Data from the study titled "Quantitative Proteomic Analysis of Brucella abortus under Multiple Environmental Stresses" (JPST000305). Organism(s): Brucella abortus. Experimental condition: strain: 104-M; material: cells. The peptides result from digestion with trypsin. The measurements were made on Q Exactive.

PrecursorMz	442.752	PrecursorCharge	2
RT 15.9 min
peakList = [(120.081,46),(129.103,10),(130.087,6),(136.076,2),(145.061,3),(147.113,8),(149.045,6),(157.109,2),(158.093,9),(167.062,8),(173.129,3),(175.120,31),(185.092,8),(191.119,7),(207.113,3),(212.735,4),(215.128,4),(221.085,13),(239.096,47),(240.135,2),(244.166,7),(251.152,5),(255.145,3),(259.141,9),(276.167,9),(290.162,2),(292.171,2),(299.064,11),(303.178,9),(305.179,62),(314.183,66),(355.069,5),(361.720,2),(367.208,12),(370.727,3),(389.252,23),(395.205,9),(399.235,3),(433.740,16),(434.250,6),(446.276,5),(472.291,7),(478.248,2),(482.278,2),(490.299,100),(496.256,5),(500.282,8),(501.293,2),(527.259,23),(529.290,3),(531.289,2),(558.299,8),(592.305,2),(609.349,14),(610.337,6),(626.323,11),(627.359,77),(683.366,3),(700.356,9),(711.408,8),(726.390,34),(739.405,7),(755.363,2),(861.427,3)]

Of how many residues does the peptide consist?
Residues: 8.

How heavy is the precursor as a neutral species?
Mass (neutral) 883.489 Da, computed as (m/z − 1.00728) × 2.

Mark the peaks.
ion	m/z
y1+	175.120
y2+	276.167
y3+	389.252
y4+	490.299
y5+	627.359
y5++	314.183
y6++	370.727
y7++	399.235
b2+	145.061
b4+	395.205
b5+	496.256
y1-H2O+	157.109
y1-NH3+	158.093
y2-NH3+	259.141
y4-H2O+	472.291
y5-H2O+	609.349
y5-NH3+	610.337
y5-H2O++	305.179
y6-H2O++	361.720
b3-H2O+	240.135
a4+	367.208
int. IH	251.152

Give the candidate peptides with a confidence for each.
1. SGIHTITR [99%]

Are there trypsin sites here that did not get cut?
No.

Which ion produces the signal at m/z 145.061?
Assignment for m/z 145.061: b2+, i.e. the first 2 residues (SG), charge 1+.

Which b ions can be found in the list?
b2, b4 and b5.